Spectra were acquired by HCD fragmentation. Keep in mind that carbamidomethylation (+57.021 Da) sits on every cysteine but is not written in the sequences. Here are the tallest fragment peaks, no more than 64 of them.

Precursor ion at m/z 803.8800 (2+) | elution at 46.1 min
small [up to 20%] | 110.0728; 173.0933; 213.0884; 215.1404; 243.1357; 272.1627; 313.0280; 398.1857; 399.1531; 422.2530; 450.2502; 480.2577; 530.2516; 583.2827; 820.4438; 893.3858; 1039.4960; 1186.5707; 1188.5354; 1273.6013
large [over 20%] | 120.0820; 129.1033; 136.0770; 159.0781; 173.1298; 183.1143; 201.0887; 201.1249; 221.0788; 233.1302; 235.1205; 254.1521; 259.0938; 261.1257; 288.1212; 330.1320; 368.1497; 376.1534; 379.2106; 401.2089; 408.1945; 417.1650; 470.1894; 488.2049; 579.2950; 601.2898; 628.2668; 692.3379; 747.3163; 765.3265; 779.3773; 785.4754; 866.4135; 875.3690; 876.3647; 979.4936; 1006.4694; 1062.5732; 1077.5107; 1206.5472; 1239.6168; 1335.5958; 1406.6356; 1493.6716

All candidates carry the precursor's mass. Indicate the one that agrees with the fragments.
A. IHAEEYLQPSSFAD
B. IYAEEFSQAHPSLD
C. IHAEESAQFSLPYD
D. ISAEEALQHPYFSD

D (ISAEEALQHPYFSD).

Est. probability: 0.99
Fragment assignments:
110.0728 immonium H
120.0820 immonium F
136.0770 immonium Y
159.0781 int SA
173.0933 int AE-CO
173.1298 a(2)
183.1143 b(2)-H2O
201.0887 int AE
201.1249 b(2)
221.0788 y(2)
233.1302 int PY-CO
235.1205 int HP
254.1521 b(3)-H2O
259.0938 int EE
261.1257 int PY
272.1627 b(3)
288.1212 int SAE
330.1320 int AEE
368.1497 y(3)
379.2106 int LQH
398.1857 int HPY
401.2089 b(4)
408.1945 int PYF
417.1650 int SAEE
450.2502 int ALQH
530.2516 b(5)
583.2827 b(6)-H2O
601.2898 b(6)
628.2668 y(5)
747.3163 y(6)-H2O
765.3265 y(6)
875.3690 y(7)-H2O
876.3647 y(7)-NH3
893.3858 y(7)
979.4936 b(9)
1006.4694 y(8)
1077.5107 y(9)
1188.5354 y(10)-H2O
1206.5472 y(10)
1239.6168 b(11)
1335.5958 y(11)
1406.6356 y(12)
1493.6716 y(13)